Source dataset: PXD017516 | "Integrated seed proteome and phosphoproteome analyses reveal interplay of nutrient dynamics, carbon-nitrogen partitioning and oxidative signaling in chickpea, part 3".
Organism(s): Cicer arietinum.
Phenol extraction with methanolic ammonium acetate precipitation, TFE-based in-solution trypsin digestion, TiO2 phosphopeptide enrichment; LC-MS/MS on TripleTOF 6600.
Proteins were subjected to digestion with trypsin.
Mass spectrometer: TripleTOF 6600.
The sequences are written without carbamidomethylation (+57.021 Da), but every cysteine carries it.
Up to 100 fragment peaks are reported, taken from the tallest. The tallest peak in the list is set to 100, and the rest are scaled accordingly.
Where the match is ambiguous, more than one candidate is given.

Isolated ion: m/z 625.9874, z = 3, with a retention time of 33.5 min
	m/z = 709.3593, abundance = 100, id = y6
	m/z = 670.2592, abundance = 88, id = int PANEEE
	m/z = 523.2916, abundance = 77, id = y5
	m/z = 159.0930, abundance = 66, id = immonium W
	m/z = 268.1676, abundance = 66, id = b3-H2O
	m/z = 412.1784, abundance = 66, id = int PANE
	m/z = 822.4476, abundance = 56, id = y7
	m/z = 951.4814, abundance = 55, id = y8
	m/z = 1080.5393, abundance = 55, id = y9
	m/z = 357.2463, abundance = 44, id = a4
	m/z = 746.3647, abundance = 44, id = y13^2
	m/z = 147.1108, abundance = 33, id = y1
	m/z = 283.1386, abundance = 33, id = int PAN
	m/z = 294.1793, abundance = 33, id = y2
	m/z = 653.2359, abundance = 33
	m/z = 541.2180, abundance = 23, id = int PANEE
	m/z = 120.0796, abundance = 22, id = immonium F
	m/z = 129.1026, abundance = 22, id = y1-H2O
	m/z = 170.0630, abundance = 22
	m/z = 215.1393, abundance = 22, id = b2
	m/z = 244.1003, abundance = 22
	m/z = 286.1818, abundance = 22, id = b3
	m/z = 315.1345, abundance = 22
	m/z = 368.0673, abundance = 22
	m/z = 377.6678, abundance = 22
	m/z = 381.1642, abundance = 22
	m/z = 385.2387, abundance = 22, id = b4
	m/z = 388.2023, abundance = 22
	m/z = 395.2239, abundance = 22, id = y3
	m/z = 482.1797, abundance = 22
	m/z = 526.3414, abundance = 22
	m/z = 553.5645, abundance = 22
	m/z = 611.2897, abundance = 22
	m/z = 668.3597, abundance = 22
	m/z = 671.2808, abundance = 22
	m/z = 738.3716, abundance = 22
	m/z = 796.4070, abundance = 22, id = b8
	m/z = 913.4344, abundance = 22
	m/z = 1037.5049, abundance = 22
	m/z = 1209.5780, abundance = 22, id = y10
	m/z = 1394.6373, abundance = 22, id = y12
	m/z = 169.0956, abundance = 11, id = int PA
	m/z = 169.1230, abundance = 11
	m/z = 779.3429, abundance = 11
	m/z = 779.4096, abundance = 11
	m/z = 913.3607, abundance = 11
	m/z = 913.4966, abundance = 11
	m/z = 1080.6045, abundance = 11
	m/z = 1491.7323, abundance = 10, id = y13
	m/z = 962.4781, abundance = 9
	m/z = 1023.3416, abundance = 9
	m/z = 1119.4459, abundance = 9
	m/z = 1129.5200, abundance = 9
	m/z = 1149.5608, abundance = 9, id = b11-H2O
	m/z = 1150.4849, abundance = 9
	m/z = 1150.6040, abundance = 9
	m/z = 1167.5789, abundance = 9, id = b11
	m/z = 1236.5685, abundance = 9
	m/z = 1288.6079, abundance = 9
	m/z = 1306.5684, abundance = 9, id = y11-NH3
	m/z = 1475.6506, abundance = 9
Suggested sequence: ITAVPANEEEIWGATFK, probability 99%
Calculated monoisotopic mass: 1874.9414 Da; Precursor error: -0.6 ppm; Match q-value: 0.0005; Source protein: Stem-specific protein TSJT1 (LOC101500379, A0A1S2YQK1); Residues: 209-225; Taxon: Cicer arietinum; Residues whose order the peaks leave open: I1-T2, A6-N7, G13-A14